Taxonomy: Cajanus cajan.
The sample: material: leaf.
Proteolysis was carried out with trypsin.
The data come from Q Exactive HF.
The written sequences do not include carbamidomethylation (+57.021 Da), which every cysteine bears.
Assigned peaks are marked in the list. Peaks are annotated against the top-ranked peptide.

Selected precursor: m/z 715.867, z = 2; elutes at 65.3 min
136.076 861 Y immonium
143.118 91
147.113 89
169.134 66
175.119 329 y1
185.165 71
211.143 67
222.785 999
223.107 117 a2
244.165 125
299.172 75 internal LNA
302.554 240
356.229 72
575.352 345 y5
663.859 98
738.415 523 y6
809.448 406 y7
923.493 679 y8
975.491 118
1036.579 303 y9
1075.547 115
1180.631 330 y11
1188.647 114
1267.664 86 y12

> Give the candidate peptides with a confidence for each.
YSGSLNAYSTIVR
Estimated probability: 0.99

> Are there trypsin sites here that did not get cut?
Count: 0.

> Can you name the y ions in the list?
y1, y5, y6, y7, y8, y9, y11 and y12.